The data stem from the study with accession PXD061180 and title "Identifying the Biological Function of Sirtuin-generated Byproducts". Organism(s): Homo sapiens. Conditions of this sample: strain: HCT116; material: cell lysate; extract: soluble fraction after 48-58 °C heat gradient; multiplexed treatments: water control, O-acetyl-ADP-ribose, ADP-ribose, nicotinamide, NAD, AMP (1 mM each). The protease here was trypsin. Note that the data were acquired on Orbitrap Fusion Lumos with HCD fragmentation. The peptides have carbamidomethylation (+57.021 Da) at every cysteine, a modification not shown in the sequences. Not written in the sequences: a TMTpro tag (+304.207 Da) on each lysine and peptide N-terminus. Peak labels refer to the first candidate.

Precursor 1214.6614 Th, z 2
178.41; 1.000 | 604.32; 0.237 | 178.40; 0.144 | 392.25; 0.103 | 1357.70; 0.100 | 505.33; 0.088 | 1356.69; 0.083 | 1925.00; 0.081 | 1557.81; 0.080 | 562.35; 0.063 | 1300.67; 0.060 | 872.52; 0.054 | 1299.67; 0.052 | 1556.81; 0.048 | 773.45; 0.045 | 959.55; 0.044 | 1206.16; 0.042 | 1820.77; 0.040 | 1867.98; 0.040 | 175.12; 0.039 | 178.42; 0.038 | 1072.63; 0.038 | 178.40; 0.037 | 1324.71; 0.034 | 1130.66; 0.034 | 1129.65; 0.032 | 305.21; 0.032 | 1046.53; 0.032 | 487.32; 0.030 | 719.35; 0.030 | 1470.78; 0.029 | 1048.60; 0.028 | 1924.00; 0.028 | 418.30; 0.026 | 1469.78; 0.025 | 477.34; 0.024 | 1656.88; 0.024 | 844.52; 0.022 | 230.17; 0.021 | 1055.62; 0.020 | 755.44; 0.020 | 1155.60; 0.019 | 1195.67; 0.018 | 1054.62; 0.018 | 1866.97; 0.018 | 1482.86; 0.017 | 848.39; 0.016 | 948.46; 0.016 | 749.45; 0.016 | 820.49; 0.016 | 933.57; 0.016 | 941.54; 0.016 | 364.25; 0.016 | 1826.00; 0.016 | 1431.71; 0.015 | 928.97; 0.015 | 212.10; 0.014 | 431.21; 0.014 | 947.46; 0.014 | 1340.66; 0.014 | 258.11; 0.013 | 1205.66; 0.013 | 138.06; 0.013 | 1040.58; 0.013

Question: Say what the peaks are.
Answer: 175.12 = y1 +R; 604.32 = y5; 719.35 = y6 +D; 848.39 = y7 +E; 947.46 = y8 +V; 1046.53 = y9 +V; 1299.67 = y12 +PGV; 1356.69 = y13 +G; 1469.78 = y14 +L; 1556.81 = y15 +S; 1866.97 = y18 +PNV; 1924.00 = y19 +G; 392.25 = b1 +S; 505.33 = b2 +I; 562.35 = b3 +G; 773.45 = b5 +PN; 872.52 = b6 +V; 959.55 = b7 +S; 1072.63 = b8 +L; 1129.65 = b9 +G; 431.21 = y3-NH3; 487.32 = b2-H2O; 755.44 = b5-H2O; 941.54 = b7-H2O; 1054.62 = b8-H2O; 364.25 = a1; 477.34 = a2; 844.52 = a6; 1205.66 = prec-H2O^2+; 1206.16 = prec-NH3^2+; 212.10 = GPG internal; 305.21 = intact tag; 948.46 = y8 iso1; 1055.62 = b8-H2O iso1; 1130.66 = b9 iso1; 1300.67 = y12 iso1; 1357.70 = y13 iso1; 1470.78 = y14 iso1; 1557.81 = y15 iso1

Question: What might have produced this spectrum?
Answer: SIGPNVSLGPGVVVEDGVCIR
Chance of being right: 99%
Lower-ranked matches: n/a

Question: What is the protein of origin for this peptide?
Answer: Mannose-1-phosphate guanylyltransferase catalytic subunit beta (GMPPB, Q9Y5P6), residues 267 to 287.

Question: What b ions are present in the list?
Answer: b1, b2, b3, b5, b6, b7, b8 and b9.

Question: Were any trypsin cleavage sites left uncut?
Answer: None were missed.